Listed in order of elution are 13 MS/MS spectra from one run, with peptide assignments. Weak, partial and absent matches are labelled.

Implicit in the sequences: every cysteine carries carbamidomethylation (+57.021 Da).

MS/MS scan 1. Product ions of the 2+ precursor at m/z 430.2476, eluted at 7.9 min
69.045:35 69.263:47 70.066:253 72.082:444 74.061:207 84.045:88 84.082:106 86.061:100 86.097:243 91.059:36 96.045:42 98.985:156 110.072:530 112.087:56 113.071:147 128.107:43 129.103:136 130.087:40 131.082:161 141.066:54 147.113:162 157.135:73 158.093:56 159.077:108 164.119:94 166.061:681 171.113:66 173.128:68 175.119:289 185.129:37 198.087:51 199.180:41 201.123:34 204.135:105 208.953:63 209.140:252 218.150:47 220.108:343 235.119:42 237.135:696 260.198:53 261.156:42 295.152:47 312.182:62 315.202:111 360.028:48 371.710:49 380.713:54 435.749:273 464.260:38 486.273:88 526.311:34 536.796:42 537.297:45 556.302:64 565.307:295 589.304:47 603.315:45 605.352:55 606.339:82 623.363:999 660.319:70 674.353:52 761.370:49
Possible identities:
1. VHPTLHR: 0.90
Elemental formula: C38H62N14O9
Theoretical neutral mass: 858.4824 Da
Explained intensity: 49%
Bond coverage: 4 of 6
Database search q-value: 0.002
Peak labels:
- imm. P, 70.066
- imm. V, 72.082
- imm. T, 74.061
- imm. L/I, 86.097
- imm. H, 110.072
- imm. R-NH3, 112.087
- y(1)-NH3, 158.093
- y(1), 175.119
- a(2), 209.140
- HP internal, 235.119
- b(2), 237.135
- y(2)-NH3, 295.152
- y(6)-H2O^2, 371.710
- y(6)^2, 380.713
- y(4), 526.311
- y(5)-H2O, 605.352
- y(5)-NH3, 606.339
- y(5), 623.363

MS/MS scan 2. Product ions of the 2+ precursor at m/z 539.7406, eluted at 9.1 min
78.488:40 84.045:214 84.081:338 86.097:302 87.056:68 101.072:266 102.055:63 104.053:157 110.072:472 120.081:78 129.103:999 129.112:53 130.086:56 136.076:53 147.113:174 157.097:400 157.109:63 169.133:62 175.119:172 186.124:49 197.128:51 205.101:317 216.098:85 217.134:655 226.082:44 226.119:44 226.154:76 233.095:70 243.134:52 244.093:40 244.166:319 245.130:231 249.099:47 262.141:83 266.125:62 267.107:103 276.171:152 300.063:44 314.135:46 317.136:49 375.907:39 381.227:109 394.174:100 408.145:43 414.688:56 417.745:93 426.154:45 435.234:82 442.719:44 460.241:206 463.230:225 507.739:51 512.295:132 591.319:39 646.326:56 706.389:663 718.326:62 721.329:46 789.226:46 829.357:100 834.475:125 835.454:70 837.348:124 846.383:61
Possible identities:
1. TMQEEPTDK: 0.85
Elemental formula: C43H71N11O19S
Theoretical neutral mass: 1077.4648 Da
Explained intensity: 35%
Bond coverage: 5 of 8
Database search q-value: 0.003
Peak labels:
- imm. E-H2O, 84.045
- imm. K-NH3, 84.081
- imm. Q, 101.072
- imm. E, 102.055
- imm. M, 104.053
- y(1)-H2O, 129.103
- y(1)-NH3, 130.086
- y(1), 147.113
- a(2), 205.101
- b(2), 233.095
- y(2), 262.141
- y(7)-H2O^2, 414.688
- y(4), 460.241
- y(6), 718.326
- y(7)-NH3, 829.357
- y(7), 846.383

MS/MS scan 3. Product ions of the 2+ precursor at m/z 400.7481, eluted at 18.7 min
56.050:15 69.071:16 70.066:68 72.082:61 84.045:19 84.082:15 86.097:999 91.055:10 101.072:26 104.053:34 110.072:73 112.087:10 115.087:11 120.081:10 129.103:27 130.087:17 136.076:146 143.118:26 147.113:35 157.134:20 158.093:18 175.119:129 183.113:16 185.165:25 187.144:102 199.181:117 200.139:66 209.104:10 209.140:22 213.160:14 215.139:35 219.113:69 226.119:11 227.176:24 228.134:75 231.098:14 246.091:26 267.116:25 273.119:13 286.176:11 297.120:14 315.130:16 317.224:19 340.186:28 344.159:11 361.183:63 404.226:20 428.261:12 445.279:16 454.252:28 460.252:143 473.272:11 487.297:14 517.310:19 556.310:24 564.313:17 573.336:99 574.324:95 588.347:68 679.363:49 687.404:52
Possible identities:
1. LLEQGIK: 0.80
Peak labels:
- imm. E-H2O, 84.045
- imm. K-NH3, 84.082
- imm. L/I, 86.097
- imm. Q, 101.072
- y(1)-H2O, 129.103
- y(1)-NH3, 130.087
- y(1), 147.113
- a(2), 199.181
- b(2), 227.176
- EQG-H2O internal, 297.120
- EQG internal, 315.130
- y(3), 317.224
- y(4), 445.279
- y(5)-H2O, 556.310
- y(5), 574.324
- y(6), 687.404

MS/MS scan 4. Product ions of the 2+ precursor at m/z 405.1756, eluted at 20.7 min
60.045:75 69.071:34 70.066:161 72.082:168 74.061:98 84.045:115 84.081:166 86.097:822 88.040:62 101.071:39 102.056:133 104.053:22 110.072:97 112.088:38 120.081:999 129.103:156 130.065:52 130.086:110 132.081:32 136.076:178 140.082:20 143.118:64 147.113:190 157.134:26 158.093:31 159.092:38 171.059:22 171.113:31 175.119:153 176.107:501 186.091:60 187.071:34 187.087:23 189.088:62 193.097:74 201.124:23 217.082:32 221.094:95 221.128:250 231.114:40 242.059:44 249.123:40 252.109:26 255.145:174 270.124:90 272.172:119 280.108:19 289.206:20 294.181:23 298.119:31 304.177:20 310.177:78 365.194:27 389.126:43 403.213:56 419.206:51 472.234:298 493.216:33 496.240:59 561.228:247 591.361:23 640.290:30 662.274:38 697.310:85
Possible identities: no confident match

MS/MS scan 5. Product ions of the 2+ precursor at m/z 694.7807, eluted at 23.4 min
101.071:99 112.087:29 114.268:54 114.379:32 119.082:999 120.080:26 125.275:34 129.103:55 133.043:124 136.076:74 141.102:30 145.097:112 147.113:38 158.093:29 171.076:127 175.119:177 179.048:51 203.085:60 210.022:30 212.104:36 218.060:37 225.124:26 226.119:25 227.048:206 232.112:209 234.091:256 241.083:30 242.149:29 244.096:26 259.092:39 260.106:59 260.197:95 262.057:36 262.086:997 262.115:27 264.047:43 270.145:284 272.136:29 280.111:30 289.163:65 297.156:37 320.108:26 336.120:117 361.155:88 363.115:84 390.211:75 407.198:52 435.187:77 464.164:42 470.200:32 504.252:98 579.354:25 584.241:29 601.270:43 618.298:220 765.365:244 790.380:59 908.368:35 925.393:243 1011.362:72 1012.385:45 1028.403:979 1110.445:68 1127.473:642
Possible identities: unknown

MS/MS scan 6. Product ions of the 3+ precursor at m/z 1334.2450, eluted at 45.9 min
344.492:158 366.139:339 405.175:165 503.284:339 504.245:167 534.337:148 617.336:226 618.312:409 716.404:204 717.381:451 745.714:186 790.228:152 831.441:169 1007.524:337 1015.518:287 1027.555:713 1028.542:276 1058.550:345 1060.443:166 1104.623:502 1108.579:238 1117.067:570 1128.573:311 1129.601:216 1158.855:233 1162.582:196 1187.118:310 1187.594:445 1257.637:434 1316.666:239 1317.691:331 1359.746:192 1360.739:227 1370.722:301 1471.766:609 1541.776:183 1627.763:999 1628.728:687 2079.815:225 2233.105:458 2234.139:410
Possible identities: no confident match

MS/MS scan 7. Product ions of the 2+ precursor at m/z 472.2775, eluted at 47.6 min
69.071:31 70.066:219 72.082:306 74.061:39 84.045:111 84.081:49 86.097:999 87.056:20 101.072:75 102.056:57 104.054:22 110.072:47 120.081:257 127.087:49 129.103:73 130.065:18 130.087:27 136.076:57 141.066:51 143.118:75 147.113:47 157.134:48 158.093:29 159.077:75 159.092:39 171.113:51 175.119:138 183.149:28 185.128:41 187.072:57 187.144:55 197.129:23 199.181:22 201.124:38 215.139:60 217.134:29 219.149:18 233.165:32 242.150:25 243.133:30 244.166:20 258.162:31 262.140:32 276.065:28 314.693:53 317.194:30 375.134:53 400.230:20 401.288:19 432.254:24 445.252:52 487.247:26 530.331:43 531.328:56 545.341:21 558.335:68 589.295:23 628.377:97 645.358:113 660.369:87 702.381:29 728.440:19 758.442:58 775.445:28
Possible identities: no peptide assigned

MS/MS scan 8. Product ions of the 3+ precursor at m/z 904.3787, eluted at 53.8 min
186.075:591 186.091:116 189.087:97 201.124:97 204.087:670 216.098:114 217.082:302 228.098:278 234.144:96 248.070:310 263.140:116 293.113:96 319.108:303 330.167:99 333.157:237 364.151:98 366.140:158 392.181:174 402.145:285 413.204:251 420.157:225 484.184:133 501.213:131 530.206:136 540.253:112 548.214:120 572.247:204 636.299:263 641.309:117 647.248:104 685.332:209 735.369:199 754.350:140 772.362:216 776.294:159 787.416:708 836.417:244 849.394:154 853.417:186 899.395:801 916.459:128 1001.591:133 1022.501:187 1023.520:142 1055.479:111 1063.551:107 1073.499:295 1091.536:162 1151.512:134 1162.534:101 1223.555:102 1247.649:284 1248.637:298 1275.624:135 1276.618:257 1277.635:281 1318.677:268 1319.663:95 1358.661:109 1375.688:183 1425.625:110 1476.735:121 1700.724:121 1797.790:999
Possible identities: no confident match

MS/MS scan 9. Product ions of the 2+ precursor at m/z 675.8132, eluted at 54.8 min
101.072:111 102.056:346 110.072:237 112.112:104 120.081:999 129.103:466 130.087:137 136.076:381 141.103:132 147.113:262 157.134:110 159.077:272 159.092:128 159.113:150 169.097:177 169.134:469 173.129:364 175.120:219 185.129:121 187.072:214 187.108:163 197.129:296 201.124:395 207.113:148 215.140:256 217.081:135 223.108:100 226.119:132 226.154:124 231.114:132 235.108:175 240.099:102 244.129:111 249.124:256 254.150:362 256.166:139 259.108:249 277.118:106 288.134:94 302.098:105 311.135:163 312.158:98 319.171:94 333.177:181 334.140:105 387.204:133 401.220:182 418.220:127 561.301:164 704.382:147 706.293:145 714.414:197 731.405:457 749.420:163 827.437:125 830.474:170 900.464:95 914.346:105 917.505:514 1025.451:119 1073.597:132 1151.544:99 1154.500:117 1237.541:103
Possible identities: none found

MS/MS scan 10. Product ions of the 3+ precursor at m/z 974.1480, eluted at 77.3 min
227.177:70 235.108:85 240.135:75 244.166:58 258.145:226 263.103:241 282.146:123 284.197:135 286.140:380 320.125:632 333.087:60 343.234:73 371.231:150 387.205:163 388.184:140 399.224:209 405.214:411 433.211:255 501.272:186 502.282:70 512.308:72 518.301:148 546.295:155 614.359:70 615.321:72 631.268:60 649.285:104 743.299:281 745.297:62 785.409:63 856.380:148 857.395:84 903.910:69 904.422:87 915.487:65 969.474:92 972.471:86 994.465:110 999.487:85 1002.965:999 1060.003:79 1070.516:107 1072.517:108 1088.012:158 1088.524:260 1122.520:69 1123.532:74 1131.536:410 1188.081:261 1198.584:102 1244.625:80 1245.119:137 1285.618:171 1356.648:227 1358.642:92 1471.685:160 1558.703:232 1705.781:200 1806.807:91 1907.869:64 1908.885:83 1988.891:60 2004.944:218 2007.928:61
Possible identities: no peptide assigned

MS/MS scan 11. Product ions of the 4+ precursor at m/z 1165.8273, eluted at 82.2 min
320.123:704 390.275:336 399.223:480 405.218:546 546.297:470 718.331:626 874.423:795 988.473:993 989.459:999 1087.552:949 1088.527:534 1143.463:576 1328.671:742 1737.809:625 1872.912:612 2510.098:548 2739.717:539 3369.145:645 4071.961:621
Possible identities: unassigned

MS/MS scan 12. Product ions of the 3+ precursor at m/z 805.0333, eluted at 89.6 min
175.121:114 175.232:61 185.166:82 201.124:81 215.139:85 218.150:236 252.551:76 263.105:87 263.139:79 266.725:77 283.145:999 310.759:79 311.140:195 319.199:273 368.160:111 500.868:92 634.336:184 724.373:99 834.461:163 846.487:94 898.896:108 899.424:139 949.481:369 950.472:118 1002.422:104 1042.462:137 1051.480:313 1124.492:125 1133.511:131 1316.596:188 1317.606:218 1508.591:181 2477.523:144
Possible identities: unknown

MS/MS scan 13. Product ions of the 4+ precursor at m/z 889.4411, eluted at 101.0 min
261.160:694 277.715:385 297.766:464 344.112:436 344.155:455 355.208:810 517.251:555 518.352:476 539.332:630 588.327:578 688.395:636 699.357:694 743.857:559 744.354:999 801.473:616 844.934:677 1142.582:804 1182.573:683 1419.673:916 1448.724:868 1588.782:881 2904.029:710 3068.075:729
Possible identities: not identified

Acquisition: Enzyme used for proteolysis: trypsin. Fragmentation | HCD.